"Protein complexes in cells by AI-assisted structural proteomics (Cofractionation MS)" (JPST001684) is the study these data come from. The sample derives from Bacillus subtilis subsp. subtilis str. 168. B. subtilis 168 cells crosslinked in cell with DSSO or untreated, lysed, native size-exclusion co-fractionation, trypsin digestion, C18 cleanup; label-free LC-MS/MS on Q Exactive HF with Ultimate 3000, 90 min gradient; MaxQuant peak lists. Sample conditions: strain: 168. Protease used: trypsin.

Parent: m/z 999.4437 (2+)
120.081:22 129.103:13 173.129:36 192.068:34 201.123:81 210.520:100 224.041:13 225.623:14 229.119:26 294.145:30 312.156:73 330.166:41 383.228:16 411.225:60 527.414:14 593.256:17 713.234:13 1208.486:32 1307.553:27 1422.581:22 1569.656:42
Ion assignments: 120.081 imm F | 129.103 y1-H2O | 201.123 a2 | 229.119 b2 | 312.156 b3-H2O | 330.166 b3 | 411.225 b4-H2O | 593.256 y5 | 1208.486 y10 | 1307.553 y11 | 1422.581 y12 | 1569.656 y13
Best match: EVTVFDVYEGEHMEEGK
Match confidence: 90%
Lower-ranked matches: none close
Mass error: +0.2 ppm; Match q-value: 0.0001; Protein: Phenylalanine--tRNA ligase beta subunit (pheT, P17922); Location: 746-762; Organism: Bacillus subtilis; Order taken from the database: E1-V2, Y8-H12, M13-K17